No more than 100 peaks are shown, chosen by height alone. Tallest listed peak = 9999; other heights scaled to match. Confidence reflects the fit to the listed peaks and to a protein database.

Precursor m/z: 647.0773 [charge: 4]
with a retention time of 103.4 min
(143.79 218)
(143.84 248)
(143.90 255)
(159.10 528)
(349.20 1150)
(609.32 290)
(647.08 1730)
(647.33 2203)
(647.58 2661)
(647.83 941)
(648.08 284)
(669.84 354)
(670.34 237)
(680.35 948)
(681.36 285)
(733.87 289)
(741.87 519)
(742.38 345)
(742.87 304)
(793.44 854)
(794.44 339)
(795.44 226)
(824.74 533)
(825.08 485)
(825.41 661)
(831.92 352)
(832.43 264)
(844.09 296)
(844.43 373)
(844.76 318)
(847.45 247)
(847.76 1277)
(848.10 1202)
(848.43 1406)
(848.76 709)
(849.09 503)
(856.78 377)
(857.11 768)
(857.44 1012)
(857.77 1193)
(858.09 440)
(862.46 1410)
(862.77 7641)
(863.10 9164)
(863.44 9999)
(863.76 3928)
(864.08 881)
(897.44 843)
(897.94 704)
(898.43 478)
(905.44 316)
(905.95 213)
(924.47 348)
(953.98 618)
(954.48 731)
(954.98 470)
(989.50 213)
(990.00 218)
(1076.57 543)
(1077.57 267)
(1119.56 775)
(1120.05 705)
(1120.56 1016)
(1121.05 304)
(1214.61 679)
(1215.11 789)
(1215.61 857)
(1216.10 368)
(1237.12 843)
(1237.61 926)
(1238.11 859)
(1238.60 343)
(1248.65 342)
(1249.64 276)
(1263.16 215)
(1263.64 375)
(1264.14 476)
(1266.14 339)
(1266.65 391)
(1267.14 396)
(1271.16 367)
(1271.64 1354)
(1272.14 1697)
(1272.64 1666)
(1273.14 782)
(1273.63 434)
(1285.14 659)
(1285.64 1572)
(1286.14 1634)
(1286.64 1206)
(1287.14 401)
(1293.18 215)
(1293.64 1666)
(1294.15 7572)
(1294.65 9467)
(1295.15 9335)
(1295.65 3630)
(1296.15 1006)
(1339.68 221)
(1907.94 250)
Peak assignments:
- z1 +R, 159.10
- z8, 924.47
- c14²⁺, 831.92
- c21²⁺, 1214.61
- parent⁴⁺, 647.08
- parent⁴⁺ isotope, 647.33
- parent⁴⁺ 2nd isotope, 647.58
- parent⁴⁺ 3rd isotope, 647.83
- c14²⁺ isotope, 832.43
- c21²⁺ isotope, 1215.11
- c21²⁺ 2nd isotope, 1215.61
- c21²⁺ 3rd isotope, 1216.10
Shortlist:
- MPC(+57.02)PYPALTTEQKKELSDIAHR - very likely
Mass error: +0.9 ppm | Backbone bonds with an ion: 2 of 21 | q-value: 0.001 | Protein: Fructose-bisphosphate aldolase (Aldoart1, A6ZI46) | Position in protein: 56-77 | Taxon: Mus musculus | Residues the ladder does not order: M1-K14, E15-H21

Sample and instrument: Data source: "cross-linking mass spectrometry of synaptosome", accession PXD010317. The sample derives from Mus musculus. Sample details: run type: fraction series; strain: C57BL/6; material: cerebellum; extract: synaptosome fraction; treatment: DSSO cross-linking; fraction: SCX fraction 18. Peptides were generated by digestion with trypsin. The instrument in this experiment was LTQ Orbitrap Elite; ions were fragmented by ETD.